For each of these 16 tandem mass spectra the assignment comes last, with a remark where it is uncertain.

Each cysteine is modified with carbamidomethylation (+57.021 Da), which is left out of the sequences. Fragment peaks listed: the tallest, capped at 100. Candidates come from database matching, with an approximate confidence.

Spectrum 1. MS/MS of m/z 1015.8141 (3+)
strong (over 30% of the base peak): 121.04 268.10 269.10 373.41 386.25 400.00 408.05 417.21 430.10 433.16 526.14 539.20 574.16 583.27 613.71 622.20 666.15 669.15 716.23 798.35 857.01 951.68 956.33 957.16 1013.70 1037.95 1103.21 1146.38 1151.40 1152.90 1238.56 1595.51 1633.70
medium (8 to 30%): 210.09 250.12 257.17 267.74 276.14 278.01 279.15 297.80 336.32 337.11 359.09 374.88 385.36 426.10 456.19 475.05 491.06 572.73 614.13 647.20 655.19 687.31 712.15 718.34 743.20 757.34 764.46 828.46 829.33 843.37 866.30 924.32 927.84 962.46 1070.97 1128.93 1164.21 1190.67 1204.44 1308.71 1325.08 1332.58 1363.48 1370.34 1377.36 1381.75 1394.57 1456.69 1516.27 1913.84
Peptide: unidentified

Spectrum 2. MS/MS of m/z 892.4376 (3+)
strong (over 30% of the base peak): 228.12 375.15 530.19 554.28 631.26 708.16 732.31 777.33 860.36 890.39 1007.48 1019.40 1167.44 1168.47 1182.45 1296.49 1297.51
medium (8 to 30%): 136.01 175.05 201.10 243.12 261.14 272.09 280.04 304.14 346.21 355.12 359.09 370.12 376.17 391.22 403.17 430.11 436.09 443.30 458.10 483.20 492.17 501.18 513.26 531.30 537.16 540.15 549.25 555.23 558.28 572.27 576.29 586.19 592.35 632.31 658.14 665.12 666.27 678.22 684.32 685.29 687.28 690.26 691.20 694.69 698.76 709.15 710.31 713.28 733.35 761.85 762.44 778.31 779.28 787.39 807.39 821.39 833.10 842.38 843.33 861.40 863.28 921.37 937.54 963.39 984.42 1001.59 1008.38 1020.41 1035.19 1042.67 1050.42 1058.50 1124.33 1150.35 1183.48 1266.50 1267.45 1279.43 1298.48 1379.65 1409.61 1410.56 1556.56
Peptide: no confident match

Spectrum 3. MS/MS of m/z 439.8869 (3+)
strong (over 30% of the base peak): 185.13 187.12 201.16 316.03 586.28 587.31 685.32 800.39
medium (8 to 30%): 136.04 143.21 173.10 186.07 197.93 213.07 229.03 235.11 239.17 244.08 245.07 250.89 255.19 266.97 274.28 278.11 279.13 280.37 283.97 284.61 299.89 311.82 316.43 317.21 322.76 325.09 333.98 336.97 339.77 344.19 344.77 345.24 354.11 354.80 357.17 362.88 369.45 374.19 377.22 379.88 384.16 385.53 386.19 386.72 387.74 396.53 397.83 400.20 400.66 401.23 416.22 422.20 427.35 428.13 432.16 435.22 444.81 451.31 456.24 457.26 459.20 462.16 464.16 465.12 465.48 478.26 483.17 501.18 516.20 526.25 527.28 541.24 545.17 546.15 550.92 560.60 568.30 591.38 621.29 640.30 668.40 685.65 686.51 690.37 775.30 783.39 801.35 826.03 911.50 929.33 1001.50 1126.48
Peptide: unassigned

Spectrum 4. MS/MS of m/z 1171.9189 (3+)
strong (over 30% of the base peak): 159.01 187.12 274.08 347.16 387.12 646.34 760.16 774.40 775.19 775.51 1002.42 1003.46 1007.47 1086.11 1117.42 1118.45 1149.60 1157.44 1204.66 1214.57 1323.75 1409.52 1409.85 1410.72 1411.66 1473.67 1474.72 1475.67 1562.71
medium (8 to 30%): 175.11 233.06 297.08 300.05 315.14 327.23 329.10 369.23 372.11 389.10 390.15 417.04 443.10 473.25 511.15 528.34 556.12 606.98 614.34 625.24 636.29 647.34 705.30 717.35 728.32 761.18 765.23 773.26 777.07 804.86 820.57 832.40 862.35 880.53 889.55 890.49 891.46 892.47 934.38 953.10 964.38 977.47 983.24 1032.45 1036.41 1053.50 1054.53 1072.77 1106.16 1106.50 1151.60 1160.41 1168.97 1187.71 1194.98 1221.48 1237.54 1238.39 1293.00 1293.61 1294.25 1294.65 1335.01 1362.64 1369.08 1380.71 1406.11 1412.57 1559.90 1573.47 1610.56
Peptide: none found

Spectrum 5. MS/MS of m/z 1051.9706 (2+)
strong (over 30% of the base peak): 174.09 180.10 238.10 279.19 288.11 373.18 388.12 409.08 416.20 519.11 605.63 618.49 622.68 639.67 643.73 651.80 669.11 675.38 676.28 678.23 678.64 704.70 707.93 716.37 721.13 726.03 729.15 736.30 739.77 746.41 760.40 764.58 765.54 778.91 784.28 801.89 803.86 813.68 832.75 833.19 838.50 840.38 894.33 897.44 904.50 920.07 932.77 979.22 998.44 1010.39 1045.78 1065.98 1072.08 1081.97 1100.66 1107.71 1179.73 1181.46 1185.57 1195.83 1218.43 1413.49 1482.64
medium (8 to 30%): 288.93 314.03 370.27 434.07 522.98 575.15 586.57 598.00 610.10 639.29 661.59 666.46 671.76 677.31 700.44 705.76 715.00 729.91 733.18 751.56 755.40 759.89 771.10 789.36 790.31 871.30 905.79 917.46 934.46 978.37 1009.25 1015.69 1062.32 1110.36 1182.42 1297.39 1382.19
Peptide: no peptide assigned

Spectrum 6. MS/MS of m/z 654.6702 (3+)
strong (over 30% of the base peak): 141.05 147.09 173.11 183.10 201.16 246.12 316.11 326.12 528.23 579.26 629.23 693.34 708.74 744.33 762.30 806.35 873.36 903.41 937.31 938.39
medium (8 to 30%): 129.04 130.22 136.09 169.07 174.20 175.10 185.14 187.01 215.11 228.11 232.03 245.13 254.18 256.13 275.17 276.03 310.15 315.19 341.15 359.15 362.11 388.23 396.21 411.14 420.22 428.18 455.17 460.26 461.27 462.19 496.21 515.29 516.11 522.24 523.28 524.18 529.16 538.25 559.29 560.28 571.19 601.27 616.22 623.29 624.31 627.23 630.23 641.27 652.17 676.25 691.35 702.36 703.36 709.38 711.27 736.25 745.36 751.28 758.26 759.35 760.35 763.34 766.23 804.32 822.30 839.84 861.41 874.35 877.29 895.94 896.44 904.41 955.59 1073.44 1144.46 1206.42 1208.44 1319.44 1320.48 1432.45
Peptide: TVVNNILASLDENSIM(ox)GR (99%)
Ion assignments:
m/z 175.10: y1
m/z 232.03: y2
m/z 579.26: y5
m/z 693.34: y6
m/z 822.30: y7
m/z 937.31: y8
m/z 1208.44: y11
m/z 201.16: b2
m/z 528.23: b5
m/z 641.27: b6
m/z 215.11: y2-NH3
m/z 362.11: y3-NH3
m/z 676.25: y6-NH3
m/z 804.32: y7-H2O
m/z 183.10: b2-H2O
m/z 396.21: b4-H2O
m/z 623.29: b6-H2O
m/z 624.31: b6-NH3
m/z 173.11: a2

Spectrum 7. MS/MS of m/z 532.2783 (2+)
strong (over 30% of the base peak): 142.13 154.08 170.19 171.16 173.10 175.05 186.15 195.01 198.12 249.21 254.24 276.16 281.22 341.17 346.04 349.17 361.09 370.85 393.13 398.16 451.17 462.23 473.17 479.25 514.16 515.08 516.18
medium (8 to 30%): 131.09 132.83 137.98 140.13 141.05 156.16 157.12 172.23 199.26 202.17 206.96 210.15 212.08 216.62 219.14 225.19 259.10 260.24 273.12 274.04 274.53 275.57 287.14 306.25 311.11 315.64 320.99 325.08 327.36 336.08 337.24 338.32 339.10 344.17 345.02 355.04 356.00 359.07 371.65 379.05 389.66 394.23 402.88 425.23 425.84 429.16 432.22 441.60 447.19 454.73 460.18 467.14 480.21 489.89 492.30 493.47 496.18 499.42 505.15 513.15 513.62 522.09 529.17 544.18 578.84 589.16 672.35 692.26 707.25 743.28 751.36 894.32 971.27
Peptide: not identified

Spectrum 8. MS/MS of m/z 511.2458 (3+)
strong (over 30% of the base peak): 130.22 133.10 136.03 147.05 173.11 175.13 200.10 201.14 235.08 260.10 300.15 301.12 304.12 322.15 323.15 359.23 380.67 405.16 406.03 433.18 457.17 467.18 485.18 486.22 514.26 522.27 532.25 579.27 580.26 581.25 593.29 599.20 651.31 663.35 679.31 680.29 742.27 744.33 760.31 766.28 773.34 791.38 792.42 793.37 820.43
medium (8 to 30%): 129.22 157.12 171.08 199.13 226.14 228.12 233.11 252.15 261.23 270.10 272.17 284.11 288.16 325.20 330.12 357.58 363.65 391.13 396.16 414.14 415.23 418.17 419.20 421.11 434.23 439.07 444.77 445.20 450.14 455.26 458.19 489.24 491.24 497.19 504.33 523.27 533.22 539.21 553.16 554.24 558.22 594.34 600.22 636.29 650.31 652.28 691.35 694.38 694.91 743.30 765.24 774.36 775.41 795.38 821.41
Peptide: no peptide assigned

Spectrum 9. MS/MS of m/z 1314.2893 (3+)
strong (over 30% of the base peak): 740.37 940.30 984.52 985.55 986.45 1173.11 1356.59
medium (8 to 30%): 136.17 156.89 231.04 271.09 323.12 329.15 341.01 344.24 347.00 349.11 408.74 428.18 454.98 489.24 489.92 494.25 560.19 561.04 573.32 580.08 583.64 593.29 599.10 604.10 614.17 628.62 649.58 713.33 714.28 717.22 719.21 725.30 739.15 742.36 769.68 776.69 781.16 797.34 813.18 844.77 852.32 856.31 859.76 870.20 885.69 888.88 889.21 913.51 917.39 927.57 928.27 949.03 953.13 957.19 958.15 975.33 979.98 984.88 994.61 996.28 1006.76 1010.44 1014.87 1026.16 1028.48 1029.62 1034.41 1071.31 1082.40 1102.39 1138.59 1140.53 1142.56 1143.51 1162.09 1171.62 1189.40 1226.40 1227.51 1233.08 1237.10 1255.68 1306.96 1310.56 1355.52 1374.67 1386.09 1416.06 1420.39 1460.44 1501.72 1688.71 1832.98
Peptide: none found

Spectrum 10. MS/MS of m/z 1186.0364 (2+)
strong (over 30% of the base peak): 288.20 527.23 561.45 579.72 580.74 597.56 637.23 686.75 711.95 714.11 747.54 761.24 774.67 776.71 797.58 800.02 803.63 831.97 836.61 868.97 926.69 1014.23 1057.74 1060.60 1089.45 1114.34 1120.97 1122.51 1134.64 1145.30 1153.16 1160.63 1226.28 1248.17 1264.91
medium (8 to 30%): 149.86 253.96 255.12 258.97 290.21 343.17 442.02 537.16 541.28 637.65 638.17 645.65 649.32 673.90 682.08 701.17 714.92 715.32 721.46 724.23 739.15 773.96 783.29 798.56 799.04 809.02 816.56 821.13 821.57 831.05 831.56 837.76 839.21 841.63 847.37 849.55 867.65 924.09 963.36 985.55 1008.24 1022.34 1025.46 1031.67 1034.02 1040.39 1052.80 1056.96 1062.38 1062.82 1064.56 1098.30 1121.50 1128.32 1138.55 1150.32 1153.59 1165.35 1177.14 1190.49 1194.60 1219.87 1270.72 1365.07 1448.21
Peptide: no confident match

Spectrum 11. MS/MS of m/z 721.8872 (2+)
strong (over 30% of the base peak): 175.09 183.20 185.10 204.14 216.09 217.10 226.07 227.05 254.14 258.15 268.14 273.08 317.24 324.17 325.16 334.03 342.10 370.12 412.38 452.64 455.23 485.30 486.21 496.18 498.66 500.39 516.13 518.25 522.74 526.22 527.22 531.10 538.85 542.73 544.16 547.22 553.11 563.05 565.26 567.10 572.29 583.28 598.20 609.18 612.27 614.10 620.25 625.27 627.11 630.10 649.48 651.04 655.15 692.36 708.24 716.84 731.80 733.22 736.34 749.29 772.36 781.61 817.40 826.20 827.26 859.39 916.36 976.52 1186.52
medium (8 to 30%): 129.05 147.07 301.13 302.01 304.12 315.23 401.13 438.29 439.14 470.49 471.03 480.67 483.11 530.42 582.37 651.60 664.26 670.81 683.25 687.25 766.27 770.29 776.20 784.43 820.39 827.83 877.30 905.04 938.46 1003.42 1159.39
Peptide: QAAAVADAM(ox)LPALGK (80%)
Ion assignments:
m/z 147.07: y1
m/z 204.14: y2
m/z 317.24: y3
m/z 485.30: y5
m/z 598.20: y6
m/z 342.10: b4
m/z 129.05: y1-H2O
m/z 324.17: b4-H2O
m/z 486.21: y5 13C

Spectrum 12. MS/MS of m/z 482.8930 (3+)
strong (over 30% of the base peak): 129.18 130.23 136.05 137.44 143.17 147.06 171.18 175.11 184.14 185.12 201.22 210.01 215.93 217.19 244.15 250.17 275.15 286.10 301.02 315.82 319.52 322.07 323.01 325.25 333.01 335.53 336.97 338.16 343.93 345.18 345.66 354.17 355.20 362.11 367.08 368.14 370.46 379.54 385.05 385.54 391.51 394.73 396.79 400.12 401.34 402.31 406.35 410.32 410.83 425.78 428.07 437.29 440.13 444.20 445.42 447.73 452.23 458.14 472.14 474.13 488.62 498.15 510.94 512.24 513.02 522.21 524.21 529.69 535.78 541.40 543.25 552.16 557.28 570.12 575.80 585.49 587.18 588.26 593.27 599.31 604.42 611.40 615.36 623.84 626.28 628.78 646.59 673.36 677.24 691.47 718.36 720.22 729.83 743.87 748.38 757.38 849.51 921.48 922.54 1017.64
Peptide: no confident match

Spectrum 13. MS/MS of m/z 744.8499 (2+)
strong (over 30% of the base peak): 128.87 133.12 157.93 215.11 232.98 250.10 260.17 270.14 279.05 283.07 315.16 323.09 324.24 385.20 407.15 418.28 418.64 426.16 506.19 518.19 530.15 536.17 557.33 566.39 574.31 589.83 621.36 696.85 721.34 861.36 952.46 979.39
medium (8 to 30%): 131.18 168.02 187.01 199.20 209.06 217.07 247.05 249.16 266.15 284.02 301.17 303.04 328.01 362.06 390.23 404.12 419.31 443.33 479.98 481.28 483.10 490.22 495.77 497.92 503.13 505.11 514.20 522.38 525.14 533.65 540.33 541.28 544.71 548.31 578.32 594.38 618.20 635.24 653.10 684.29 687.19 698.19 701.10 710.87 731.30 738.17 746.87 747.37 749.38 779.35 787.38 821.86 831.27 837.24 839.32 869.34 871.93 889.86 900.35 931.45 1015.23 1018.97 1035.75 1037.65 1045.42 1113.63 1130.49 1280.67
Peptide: not identified

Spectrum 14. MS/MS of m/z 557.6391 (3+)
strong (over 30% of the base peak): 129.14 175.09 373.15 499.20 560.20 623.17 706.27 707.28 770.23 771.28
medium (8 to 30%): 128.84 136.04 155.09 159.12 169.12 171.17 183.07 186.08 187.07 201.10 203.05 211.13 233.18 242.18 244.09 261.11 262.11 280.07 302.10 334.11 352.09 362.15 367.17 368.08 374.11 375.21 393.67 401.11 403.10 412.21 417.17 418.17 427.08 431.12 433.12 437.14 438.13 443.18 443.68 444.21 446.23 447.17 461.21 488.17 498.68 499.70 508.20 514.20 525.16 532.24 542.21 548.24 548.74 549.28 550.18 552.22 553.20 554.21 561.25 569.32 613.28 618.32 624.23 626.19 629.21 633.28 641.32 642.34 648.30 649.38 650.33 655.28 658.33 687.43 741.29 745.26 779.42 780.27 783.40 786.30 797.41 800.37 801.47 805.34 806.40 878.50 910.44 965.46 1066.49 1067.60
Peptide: unassigned

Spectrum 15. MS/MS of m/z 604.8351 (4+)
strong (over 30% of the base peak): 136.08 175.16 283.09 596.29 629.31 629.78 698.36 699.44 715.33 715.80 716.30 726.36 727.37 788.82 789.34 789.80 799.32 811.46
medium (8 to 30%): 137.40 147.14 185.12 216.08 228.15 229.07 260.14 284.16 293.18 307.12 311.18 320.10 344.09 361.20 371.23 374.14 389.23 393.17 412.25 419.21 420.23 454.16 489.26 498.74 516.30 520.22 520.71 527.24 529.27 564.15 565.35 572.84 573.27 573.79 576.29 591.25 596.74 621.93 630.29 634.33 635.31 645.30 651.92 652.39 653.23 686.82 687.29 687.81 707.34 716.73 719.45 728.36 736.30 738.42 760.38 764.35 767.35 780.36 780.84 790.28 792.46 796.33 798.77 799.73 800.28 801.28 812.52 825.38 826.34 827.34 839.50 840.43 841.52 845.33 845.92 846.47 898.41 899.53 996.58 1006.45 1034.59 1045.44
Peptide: unassigned

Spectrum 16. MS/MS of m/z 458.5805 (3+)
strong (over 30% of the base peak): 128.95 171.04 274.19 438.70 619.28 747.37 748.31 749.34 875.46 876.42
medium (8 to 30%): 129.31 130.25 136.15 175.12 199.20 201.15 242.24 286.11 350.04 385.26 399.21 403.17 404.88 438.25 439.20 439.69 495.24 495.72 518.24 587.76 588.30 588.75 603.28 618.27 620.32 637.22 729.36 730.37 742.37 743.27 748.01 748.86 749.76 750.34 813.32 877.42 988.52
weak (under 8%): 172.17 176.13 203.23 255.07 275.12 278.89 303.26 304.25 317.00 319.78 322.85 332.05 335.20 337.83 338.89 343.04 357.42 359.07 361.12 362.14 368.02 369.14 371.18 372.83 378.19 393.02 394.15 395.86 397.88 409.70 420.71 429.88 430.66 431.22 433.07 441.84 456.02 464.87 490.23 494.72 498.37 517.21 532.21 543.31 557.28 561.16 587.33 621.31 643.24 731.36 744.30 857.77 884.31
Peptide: not identified

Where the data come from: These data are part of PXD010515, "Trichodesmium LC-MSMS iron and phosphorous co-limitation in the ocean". The material is from Trichodesmium erythraeum IMS101. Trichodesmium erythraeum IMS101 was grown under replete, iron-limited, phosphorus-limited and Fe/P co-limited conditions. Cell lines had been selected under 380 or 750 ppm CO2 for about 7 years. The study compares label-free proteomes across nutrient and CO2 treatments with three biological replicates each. Sample conditions: strain: IMS101. Proteins were proteolysed with trypsin. Measurements were performed with Orbitrap Fusion as the instrument. Fragment m/z values are accurate only to about 0.5.